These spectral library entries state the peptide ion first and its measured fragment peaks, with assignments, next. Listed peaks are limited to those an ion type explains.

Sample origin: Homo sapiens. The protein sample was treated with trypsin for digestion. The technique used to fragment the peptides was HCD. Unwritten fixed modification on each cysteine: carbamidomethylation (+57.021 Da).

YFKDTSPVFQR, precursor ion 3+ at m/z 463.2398
1) 101.072:2 immonium Q
2) 120.081:28 immonium F
3) 136.076:58 immonium Y
4) 169.134:20 int(PV-CO)
5) 175.119:20 y1
6) 189.088:2 int(TS)
7) 197.129:10 int(PV)
8) 276.134:5 int(FQ)
9) 283.144:18 a2
10) 286.151:5 y2-NH3
11) 303.178:11 y2
12) 311.139:2 b2
13) 323.687:24 y5++
14) 411.194:4 b7-H2O++
15) 432.207:4 int(KDTS)
16) 433.220:7 y3-NH3
17) 450.246:100 y3
18) 549.314:37 y4
19) 646.368:45 y5
20) 724.330:13 b6-H2O
21) 742.338:19 b6
22) 949.469:5 y8
P(correct): 99%

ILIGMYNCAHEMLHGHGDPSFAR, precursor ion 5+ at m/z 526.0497
1) 104.053:15 immonium M
2) 110.072:18 immonium H
3) 120.081:10 immonium F
4) 136.076:41 immonium Y
5) 161.074:15 int(GM-CO)
6) 171.113:11 int(IG)
7) 175.119:6 y1
8) 189.069:8 int(GM)
9) 195.088:3 int(HG)
10) 199.181:100 a2
11) 227.176:51 b2
12) 246.157:3 y2
13) 278.114:6 int(YN)
14) 289.157:3 y5++
15) 302.154:4 int(IGM)
16) 367.136:5 int(GHGD)
17) 393.224:10 y3
18) 443.711:6 y8++
19) 472.223:5 y9++
20) 480.255:6 y4
21) 540.752:5 y10++
22) 577.310:46 y5
23) 645.949:10 y17+++
24) 700.307:19 y18+++
25) 743.985:5 y19+++
26) 744.319:12 y19+++ 13C
27) 749.361:9 y7
28) 762.992:28 y20+++
29) 795.864:6 y14++
30) 796.361:7 y14++ 13C
31) 831.377:5 y15++
32) 911.399:4 y16++
P(correct): 99%

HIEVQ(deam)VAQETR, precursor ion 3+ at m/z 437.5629
1) 110.072:14 immonium H
2) 143.118:3 int(VA-CO)
3) 158.093:4 y1-NH3
4) 171.113:3 int(VA)
5) 175.119:15 y1
6) 200.104:9 int(AQ)
7) 201.124:1 int(EV-CO)
8) 223.156:18 a2
9) 229.119:3 int(EV)
10) 251.151:27 b2
11) 258.109:1 int(QE)
12) 258.133:10 y4-H2O++
13) 258.628:2 y4-NH3++
14) 259.141:6 y2-NH3
15) 267.139:4 y4++
16) 276.167:37 y2
17) 294.144:6 y5-NH3++
18) 302.657:5 y5++
19) 304.656:4 b5++
20) 362.184:15 b3-H2O
21) 380.194:17 b3
22) 387.200:4 y3-H2O
23) 405.210:37 y3
24) 451.269:6 a4
25) 479.263:39 b4
26) 515.260:8 y4-H2O
27) 516.243:23 y4-NH3
28) 533.270:75 y4
29) 580.311:8 a5
30) 587.281:9 y5-NH3
31) 590.297:3 b5-H2O
32) 604.307:79 y5
33) 608.305:100 b5
34) 679.377:7 a6
35) 686.346:1 y6-NH3
36) 689.364:5 b6-H2O
37) 703.375:18 y6
38) 707.373:38 b6
39) 778.411:4 b7
40) 814.404:1 y7-H2O
P(correct): 99%